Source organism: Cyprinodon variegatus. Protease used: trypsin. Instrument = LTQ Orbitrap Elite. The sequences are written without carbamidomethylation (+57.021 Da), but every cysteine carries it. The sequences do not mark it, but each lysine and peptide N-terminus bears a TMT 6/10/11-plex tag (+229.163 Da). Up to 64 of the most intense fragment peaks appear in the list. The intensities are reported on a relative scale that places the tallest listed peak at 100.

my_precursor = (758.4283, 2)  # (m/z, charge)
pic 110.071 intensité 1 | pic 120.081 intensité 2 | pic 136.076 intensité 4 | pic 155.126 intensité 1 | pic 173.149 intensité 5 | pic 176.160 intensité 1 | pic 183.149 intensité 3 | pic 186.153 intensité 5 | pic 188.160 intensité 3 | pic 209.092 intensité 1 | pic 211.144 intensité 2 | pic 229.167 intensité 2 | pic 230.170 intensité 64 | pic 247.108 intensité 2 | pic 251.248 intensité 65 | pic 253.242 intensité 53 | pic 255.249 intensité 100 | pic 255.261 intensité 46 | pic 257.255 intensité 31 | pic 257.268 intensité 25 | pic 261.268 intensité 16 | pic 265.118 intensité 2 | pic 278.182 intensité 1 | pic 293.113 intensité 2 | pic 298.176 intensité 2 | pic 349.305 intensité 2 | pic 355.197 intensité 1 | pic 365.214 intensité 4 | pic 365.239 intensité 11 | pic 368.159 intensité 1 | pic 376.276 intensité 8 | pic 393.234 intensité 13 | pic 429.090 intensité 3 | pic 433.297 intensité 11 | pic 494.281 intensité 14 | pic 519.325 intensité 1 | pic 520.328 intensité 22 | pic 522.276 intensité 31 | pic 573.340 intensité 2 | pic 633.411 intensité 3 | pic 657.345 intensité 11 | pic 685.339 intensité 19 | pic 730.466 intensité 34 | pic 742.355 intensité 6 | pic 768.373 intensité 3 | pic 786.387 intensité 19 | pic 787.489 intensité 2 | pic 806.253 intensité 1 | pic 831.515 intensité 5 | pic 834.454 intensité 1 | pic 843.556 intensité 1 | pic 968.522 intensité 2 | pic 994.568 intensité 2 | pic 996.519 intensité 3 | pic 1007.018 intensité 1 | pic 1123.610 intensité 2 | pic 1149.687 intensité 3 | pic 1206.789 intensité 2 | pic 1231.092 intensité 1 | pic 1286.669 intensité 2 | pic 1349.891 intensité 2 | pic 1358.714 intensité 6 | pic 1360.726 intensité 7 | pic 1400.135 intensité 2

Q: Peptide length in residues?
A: The peptide has 9 residues.

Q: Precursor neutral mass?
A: Using (m/z − 1.00728) × 2, the mass is 1514.842 Da.

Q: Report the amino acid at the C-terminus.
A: Lysine, K.

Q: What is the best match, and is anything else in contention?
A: YEYTPISGK - very strong

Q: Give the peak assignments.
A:
y(1) 376.276
y(2) 433.297
y(3) 520.328
y(4) 633.411
y(5) 730.466
y(6) 831.515
y(7) 994.568
y(8) 1123.610
b(1) 393.234
b(2) 522.276
b(3) 685.339
b(4) 786.387
b(6) 996.519
b(4)-H2O 768.373
a(1) 365.239
a(2) 494.281
a(3) 657.345
a(6) 968.522
internal PIS 298.176
internal PISG 355.197
Y immonium 136.076
intact tag 230.170

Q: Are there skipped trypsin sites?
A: Missed sites: 0.